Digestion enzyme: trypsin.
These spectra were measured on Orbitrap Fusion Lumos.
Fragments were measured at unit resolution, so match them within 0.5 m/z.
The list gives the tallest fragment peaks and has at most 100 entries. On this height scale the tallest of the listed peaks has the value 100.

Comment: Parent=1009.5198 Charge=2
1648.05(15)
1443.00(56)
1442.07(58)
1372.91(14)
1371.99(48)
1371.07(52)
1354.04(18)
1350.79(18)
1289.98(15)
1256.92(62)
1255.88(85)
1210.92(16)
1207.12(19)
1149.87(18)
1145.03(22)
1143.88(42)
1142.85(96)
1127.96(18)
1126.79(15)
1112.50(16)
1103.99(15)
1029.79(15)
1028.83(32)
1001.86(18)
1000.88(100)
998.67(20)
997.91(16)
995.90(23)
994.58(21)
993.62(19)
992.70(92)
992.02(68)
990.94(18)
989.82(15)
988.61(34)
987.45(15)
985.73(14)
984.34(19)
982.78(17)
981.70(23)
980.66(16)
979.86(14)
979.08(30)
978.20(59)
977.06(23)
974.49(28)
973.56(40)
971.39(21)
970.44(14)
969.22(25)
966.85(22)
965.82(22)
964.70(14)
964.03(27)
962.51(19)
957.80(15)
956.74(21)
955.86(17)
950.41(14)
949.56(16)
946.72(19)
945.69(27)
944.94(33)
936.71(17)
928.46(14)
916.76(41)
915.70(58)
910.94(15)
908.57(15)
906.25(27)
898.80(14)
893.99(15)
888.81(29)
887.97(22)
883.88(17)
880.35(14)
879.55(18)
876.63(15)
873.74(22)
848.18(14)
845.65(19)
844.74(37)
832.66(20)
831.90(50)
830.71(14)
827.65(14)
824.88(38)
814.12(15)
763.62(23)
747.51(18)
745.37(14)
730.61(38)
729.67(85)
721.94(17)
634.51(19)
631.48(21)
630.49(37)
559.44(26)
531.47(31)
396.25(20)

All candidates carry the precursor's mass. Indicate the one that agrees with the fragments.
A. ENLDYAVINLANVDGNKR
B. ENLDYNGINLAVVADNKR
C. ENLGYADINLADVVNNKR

C = ENLGYADINLADVVNNKR. Series b and y, matched ions: 4 for A, 4 for B and 18 for C.

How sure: 99%
Fragment assignments:
- y4, 531.47
- y6, 729.67
- y7, 844.74
- y8, 915.70
- y9, 1028.83
- y10, 1142.85
- y11, 1255.88
- y12, 1371.07
- y13, 1442.07
- y15(2+), 831.90
- b7, 763.62
- b8, 876.63
- y7-17, 827.65
- b5-18, 559.44
- y5 or b6-18, 630.49
- p-18(2+), 1000.88
- y6+i, 730.61
- y7+i, 845.65
- y8+i, 916.76
- y9+i, 1029.79
- y10+i, 1143.88
- y11+i, 1256.92
- y12+i, 1371.99
- y13+i, 1443.00